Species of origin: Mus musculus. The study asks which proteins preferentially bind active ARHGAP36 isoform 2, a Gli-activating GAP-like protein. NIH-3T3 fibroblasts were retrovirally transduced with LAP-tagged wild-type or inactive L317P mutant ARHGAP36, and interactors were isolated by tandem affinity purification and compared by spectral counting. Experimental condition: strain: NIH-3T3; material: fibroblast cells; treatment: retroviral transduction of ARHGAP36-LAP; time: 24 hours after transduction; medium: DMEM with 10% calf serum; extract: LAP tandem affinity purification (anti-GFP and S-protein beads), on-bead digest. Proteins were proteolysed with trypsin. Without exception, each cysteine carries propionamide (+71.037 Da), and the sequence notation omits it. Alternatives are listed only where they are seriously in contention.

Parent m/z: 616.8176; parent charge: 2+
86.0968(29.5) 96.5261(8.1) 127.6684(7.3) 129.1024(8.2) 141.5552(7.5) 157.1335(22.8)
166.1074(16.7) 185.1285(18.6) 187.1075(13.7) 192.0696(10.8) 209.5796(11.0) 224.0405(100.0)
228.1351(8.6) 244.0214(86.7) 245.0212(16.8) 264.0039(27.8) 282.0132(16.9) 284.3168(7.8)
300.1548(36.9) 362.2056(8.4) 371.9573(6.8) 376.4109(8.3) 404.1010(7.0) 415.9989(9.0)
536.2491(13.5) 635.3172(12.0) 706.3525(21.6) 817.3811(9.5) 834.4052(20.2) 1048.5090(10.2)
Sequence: LADVQAVCSQK (99%)
PTMs: only the fixed ones
Formula: C51H89N15O18S
Calculated mass: 1231.6231 Da
Precursor error: -2.0 ppm
Explained intensity: 36%
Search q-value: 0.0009
From protein: Ribonuclease pancreatic (RNASE1, P61823)
Termini: one end was not made by the enzyme
Peak assignments:
86.0968 immonium L/I
129.1024 y1-H2O
157.1335 a2
185.1285 b2
300.1548 b3
362.2056 y3
536.2491 y4
635.3172 y5
706.3525 y6
817.3811 y7-NH3
834.4052 y7
1048.5090 y9